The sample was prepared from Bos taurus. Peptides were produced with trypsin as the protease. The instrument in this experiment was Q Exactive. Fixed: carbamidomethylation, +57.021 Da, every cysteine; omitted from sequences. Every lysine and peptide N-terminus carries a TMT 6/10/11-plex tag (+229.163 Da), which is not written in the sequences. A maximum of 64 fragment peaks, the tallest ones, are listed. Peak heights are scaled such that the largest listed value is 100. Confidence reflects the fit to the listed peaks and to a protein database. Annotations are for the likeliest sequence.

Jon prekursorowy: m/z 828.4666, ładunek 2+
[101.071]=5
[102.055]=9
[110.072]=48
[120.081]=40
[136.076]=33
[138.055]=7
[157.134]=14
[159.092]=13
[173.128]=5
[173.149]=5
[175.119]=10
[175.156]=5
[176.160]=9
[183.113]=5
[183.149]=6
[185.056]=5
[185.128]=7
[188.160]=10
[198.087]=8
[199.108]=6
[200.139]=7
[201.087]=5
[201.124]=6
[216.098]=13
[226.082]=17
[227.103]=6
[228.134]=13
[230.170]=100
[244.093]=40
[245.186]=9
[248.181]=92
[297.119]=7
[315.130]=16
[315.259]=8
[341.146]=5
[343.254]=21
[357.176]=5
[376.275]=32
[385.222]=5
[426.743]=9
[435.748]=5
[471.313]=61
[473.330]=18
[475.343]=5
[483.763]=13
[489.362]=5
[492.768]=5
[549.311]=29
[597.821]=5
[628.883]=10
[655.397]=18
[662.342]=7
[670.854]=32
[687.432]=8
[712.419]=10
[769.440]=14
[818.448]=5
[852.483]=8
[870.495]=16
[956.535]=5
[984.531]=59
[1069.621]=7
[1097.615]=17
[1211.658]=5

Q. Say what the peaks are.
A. 230.170 [whole tag], 471.313 [b2], 984.531 [b8], 343.254 [b1], 655.397 [b4], 1097.615 [b9], 315.130 [int NEA], 870.495 [b7], 769.440 [b6], 216.098 [int GGT], 712.419 [b5], 102.055 [immonium E], 245.186 [y2], 852.483 [b7-H2O], 315.259 [a1], 198.087 [int GGT-H2O], 1069.621 [a9], 297.119 [int NEA-H2O], 101.071 [immonium Q], 956.535 [a8], 1211.658 [b10], 357.176 [int INE]

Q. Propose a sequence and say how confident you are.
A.
  IQPSGGTNINEALL - 99%